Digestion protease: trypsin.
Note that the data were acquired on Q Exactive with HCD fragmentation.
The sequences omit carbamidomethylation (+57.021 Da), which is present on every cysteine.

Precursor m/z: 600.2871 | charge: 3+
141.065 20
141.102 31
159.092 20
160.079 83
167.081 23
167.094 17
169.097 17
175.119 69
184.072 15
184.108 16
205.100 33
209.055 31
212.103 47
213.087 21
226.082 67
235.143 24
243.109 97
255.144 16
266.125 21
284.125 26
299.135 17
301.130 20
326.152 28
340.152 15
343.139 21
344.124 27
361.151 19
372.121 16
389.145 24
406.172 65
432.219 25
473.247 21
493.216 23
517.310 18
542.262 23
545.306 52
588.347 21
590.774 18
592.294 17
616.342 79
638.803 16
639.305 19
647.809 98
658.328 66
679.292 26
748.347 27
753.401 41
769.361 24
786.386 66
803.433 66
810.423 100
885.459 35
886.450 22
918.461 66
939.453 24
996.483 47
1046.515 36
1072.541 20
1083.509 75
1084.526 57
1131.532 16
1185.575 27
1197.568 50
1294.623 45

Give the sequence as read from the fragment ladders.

Precursor: m/z 600.2871; charge: 3+; neutral mass: 1797.839 Da.

y series (read from the C-terminus; start 19.018, water plus a proton):
y1 175.119: +156.101 = R
y3 432.219: +257.100 = tentatively A + W, or C(+57.02) + P, or E + Q, order unknown
y4 545.306: +113.087 = L/I
y5 616.342: +71.036 = A
y6 753.401: +137.059 = H
y7 810.423: +57.022 = G
y8 939.453: +129.030 = E
y9 996.483: +57.030 = G
y10 1083.509: +87.026 = S
y11 1197.568: +114.059 = N
y12 1294.623: +97.055 = P
Interval from the last y ion to the full peptide (MH+): 504.22 = unidentified residues

Beginning at a proton (1.007), read the b ions from the N-terminus:
b2 243.109: +242.102 = tentatively N + Q, order unknown
b3 406.172: +163.063 = Y

From b 406.172, y 1294.623 and the neutral mass: 99.06 = V

That gives [242.102]YVPNSGEGHAL[257.100]R; these steps do not settle the rest. Any L could be I.

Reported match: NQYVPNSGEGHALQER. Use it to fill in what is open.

NQ accounts for the 242.102 gap (calc. 242.102).
QE accounts for the 257.100 gap (calc. 257.101).
Whole peptide: calculated 1797.839 Da, measured 1797.839.

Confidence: 99%
Matched peaks:
y7: 810.42
y12++: 647.81
b2: 243.11
y5: 616.34
y10: 1083.51
y1: 175.12
b2-NH3: 226.08
b3: 406.17
y4: 545.31
y11: 1197.57
int(PN): 212.10
y9: 996.48
y12: 1294.62
y6: 753.40
b14++: 748.35
y3: 432.22
b3-NH3: 389.15
y8: 939.45
y10++: 542.26
int(GHA): 266.13
y12-NH3++: 639.31
y11-NH3++: 590.77
int(PNS): 299.14
y12-H2O++: 638.80
int(PN-CO): 184.11